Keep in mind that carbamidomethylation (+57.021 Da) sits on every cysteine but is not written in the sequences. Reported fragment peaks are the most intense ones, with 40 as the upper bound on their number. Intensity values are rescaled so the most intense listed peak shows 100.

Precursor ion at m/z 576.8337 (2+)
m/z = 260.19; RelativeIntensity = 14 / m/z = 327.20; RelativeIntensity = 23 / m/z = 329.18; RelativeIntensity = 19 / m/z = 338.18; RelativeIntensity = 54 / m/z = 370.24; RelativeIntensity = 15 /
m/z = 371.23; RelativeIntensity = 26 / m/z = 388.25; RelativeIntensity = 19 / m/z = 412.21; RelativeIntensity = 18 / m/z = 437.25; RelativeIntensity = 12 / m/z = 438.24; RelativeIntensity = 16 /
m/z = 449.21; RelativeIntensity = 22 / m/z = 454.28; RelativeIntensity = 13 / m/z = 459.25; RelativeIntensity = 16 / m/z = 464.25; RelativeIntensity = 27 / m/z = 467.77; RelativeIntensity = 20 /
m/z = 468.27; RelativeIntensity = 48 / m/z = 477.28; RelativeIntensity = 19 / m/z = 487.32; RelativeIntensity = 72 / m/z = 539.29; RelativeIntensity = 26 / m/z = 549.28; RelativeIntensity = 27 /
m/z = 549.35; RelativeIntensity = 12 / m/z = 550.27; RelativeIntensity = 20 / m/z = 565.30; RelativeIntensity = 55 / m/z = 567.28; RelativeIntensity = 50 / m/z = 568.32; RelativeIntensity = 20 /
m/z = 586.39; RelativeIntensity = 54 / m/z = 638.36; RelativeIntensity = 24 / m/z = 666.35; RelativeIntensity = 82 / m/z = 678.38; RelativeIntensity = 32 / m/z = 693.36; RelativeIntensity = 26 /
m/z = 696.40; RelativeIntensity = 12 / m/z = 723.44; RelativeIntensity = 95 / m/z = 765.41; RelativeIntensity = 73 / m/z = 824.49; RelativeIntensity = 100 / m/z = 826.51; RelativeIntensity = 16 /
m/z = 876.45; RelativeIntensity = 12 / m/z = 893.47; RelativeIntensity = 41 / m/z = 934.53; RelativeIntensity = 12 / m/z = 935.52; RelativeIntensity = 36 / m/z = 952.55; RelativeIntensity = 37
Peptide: SLQTHVVQLK, almost certain, 99%
Mods: none | Monoisotopic mass: 1151.6663 Da | Matched intensity: 77% | Stretches of unproven order: S1-L2, L9-K10
Assigned peaks: y2 at 260.19, internal VVQ at 327.20, b3 at 329.18, internal THV at 338.18, y3-18 at 370.24, y3-17 at 371.23, y3 at 388.25, b4-18 at 412.21, internal HVVQ at 464.25, y8-18^2 at 467.77, y8-17^2 at 468.27, y4 at 487.32, a5 at 539.29, b5 at 567.28, prec-17^2 at 568.32, y5 at 586.39, a6 at 638.36, b6 at 666.35, y6 at 723.44, b7 at 765.41, y7 at 824.49, b8-17 at 876.45, b8 at 893.47, y8-18 at 934.53, y8-17 at 935.52, y8 at 952.55

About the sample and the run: The sample: organism: Macaca fascicularis; material: sperm. The peptides come from proteins digested with trypsin. Instrument: timsTOF Pro.